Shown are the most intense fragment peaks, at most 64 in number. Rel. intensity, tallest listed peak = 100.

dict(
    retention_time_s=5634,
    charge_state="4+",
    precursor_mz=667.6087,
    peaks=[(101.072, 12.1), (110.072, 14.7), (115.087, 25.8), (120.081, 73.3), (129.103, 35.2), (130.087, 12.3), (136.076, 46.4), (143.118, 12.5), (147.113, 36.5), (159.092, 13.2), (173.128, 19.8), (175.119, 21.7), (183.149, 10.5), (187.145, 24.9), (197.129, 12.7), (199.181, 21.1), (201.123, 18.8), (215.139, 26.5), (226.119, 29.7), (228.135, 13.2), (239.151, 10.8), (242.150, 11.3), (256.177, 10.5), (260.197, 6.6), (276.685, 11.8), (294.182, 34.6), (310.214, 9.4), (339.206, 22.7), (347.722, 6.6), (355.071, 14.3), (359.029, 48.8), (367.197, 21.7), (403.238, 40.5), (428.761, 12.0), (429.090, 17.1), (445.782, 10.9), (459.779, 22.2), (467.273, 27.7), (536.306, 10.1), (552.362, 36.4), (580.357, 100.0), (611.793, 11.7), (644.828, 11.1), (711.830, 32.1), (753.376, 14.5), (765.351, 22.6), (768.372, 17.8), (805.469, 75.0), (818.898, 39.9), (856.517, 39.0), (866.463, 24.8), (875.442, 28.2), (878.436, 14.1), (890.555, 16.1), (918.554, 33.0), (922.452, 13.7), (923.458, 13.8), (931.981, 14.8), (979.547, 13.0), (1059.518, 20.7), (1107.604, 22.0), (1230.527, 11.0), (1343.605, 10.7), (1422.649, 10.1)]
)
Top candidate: VRPNLPQLLTLAEYHEQEEIFK
ID confidence: 99%
Not ruled out: none close
Modifications: none | Elemental formula: C122H191N31O36 | Explained intensity: 67% | Stretches of unproven order: V1-R2, P3-N4, A12-E13, E16-E18, E19-I20
Peak assignments: 101.072 imm(Q), 110.072 imm(H), 120.081 imm(F), 129.103 y1-H2O+, 130.087 y1-NH3+, 136.076 imm(Y), 147.113 y1+, 187.145 internal LT-CO, 197.129 internal LT-H2O, 215.139 internal LT, 226.119 internal PQ, 228.135 internal NL, 239.151 b2-NH3+, 242.150 internal QL, 256.177 b2+, 294.182 y2+, 339.206 b6++, 403.238 b7++, 459.779 b8++, 467.273 b4+, 536.306 y4+, 552.362 a5+, 580.357 b5+, 611.793 y9++, 711.830 y11++, 768.372 y12++, 805.469 b7+, 818.898 y13++, 875.442 y14++, 890.555 a8+, 918.554 b8+, 922.452 y7+, 923.458 y7+ 13C, 931.981 y15++, 1059.518 y8+, 1422.649 y11+

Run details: This one is from Homo sapiens. Sample details: material: kidney tissue; method: LC-MS/MS, Q Exactive HF. Fragment ions were generated by HCD.